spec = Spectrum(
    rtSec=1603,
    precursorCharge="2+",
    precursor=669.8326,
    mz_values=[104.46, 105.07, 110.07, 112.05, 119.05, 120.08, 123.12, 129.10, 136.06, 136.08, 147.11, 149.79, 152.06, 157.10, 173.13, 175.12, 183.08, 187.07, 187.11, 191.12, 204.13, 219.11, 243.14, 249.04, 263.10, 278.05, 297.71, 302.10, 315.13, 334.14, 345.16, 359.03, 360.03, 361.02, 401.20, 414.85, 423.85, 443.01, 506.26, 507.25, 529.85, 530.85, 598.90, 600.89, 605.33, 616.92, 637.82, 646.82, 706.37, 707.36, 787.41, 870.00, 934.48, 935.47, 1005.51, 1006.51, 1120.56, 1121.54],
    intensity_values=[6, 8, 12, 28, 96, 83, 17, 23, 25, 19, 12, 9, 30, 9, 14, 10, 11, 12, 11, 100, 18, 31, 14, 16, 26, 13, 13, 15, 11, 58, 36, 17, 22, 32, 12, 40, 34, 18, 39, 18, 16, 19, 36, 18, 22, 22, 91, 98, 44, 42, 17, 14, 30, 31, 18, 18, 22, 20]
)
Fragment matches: y1 (147.11), y2 (204.13), y5 (506.26), y6 (605.33), y7 (706.37), y9 (934.48), y10 (1005.51), y11 (1120.56), b2 (219.11), b3 (334.14), y1-18 (129.10), a2 (191.12), int. DAD (302.10), Imm-F (120.08), y9 isotope (935.47), y10 isotope (1006.51)
Match: AFDADITVTSNGK - 99%
Formula: C57H91N15O22; Theoretical neutral mass: 1337.6463 Da; Mass error: +3.2 ppm; Intensity explained: 35%; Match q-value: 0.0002; Protein match: Phosphocarrier protein HPr (ptsH, Q9KTD6); Precursor neutral mass: 1337.651 Da; Residues whose order the peaks leave open: A1-F2, D5-I6, T9-N11

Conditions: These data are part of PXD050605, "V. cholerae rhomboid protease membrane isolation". Source organism: Vibrio cholerae O1 biovar El Tor str. N16961. Recorded for this sample: strain: N16961; material: membrane fraction; fraction: gel band 10. The peptides come from proteins digested with trypsin. Which instrument? Orbitrap Fusion Lumos.